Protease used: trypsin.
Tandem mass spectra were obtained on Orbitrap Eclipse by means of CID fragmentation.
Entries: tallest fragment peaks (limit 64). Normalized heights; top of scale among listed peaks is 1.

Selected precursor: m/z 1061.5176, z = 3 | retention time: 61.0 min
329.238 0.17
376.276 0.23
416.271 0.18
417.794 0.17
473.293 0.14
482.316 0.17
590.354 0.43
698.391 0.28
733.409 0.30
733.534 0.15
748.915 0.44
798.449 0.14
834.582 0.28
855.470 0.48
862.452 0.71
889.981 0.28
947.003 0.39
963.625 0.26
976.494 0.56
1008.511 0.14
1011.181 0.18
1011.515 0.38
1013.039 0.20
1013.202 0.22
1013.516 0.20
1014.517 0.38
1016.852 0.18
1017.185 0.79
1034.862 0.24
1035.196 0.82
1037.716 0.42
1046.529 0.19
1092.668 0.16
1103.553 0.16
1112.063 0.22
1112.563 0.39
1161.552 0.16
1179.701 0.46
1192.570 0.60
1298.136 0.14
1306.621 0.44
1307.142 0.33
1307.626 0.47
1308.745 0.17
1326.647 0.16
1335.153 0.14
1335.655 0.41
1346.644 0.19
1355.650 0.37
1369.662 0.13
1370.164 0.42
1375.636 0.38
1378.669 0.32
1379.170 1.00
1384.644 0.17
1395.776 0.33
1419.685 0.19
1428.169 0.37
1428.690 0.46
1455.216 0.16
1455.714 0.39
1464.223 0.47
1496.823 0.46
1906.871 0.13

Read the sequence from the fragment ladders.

Precursor neutral mass is 3181.531 Da (m/z 1061.5176, charge state 3+).

In the y series, reading runs from the C-terminus and begins at water plus a proton (19.018):
y1 376.276: +357.258 = K(+229.16)
y2 733.534: +357.258 = K(+229.16)
y3 834.582: +101.048 = T
y4 963.625: +129.043 = E
y5 1092.668: +129.043 = E
y6 1179.701: +87.033 = S
y7 1308.745: +129.044 = E
y8 1395.776: +87.031 = S
y9 1496.823: +101.047 = T
From the final y ion to the full peptide (MH+): 1685.72 = a gap, not read here

b ladder as read from the N-terminus, with a proton (1.007) as the base:
b1 329.238: +328.231 = V with the terminal +229.16
b2 416.271: +87.033 = S
b3 473.293: +57.022 = G
b5 733.409: +260.116 = a gap, perhaps L/I + M(+15.99), or P + Y
b6 862.452: +129.043 = E
b7 976.494: +114.042 = N
b9 1192.570: +216.076 = a gap, perhaps D + T, or E + S
b10 1306.621: +114.051 = N

b 1306.621 plus y 1496.823 differs from the neutral mass plus two protons by 380.10 = a gap, not read here

That gives [TMT6plex]-VSG[260.116]EN[216.076]N[380.10]TSESEETK[TMT6plex]K[TMT6plex]; these steps do not settle the rest.

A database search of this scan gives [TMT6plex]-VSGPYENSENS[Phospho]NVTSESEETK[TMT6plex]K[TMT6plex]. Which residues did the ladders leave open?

PY weighs 260.116, for the gap of 260.116.
SE weighs 216.075, for the gap of 216.076.
S[Phospho]NV weighs 380.110, for the gap of 380.10.
Total: 3181.527 Da calculated, 3181.531 Da from the precursor.

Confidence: 99%
Ions assigned: b1 at 329.238 | y1 at 376.276 | b2 at 416.271 | y3^2 at 417.794 | b3 at 473.293 | y4^2 at 482.316 | y6^2 at 590.354 | y8^2 at 698.391 | b5 at 733.409 | y2 at 733.534 | y9^2 at 748.915 | y10^2 at 798.449 | y3 at 834.582 | y11^2 at 855.470 | b6 at 862.452 | y12-98^2 at 889.981 | y13-98^2 at 947.003 | y4 at 963.625 | b7 at 976.494 | y14-98^2 at 1011.515 | y5 at 1092.668 | y16-98^2 at 1112.063 | y16-98^2 13C at 1112.563 | y6 at 1179.701 | b9 at 1192.570 | b10 at 1306.621 | b10 13C at 1307.626 | y7 at 1308.745 | y20-98^2 at 1335.153 | y20-98^2 13C at 1335.655 | b11-98 at 1375.636 | y21-98^2 at 1378.669 | y21-98^2 13C at 1379.170 | y8 at 1395.776 | y9 at 1496.823